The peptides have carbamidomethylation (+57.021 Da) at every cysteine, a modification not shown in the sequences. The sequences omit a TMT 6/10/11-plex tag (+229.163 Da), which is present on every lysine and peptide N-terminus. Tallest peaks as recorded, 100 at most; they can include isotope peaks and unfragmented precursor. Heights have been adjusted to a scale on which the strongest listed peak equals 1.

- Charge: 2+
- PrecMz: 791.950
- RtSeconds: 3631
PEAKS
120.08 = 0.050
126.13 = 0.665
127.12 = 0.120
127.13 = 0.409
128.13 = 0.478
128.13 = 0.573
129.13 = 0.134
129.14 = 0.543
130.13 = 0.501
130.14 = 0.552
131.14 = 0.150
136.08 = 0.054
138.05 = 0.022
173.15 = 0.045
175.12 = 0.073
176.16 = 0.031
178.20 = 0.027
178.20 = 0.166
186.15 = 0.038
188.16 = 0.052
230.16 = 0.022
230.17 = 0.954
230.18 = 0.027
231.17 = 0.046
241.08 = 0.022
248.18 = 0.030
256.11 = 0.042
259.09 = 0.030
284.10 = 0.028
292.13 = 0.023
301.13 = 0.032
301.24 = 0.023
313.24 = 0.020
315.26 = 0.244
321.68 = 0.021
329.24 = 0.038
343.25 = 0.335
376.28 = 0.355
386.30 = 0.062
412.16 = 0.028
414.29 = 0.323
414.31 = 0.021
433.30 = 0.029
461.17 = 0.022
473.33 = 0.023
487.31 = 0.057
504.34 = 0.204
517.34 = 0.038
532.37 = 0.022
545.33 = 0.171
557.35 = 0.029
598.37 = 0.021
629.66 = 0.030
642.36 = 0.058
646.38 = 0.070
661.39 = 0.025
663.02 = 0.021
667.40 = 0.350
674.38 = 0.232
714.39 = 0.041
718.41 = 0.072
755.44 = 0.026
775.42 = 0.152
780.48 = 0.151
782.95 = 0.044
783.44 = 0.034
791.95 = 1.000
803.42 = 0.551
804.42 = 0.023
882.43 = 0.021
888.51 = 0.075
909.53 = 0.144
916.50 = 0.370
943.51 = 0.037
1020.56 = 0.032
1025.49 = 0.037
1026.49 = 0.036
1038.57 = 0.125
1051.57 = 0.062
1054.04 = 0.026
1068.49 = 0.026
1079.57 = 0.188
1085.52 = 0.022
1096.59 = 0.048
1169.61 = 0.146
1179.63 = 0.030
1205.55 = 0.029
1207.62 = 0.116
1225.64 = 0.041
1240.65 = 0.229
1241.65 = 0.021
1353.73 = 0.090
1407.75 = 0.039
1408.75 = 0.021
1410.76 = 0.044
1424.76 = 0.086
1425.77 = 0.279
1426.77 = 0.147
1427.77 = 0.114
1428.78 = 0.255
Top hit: LAMEEIYQK
Match probability: 0.99
Lower-ranked matches: n/a
Modified residues: only the fixed ones
Intensity explained: 81%
Bonds covered: 8 of 8
Observed mass: 1581.885 Da
Stretches of unproven order: none
Fragment matches: [(126.13, "reporter ion"), (127.12, "reporter ion"), (127.13, "reporter ion"), (128.13, "reporter ion"), (128.13, "reporter ion"), (129.13, "reporter ion"), (129.14, "reporter ion"), (130.13, "reporter ion"), (130.14, "reporter ion"), (131.14, "reporter ion"), (136.08, "Imm-Y"), (230.17, "whole tag"), (231.17, "whole tag 13C"), (241.08, "int EE-H2O"), (259.09, "int EE"), (292.13, "int YQ"), (315.26, "a1"), (343.25, "b1"), (376.28, "y1"), (386.30, "a2"), (414.29, "b2"), (461.17, "int AMEE"), (487.31, "y2-NH3"), (504.34, "y2"), (517.34, "a3"), (545.33, "b3"), (646.38, "a4"), (667.40, "y3"), (674.38, "b4"), (775.42, "a5"), (780.48, "y4"), (782.95, "precursor-H2O++"), (783.44, "precursor-NH3++"), (791.95, "precursor++"), (803.42, "b5"), (804.42, "b5 13C"), (888.51, "a6"), (909.53, "y5"), (916.50, "b6"), (1020.56, "y6-H2O"), (1038.57, "y6"), (1051.57, "a7"), (1079.57, "b7"), (1169.61, "y7"), (1179.63, "a8"), (1207.62, "b8"), (1240.65, "y8"), (1241.65, "y8 13C")]

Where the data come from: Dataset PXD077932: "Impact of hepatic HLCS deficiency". Organism: Mus musculus. Sample details: run type: fraction series; material: liver; genotype: Hlcs floxed; time: 24 h fasted; tmt mix: eGFP-injected control and iCre-injected Hlcs liver knockout; fraction: 7. Enzymatic digestion was performed using trypsin. Instrument and fragmentation method: Orbitrap Fusion Lumos, HCD.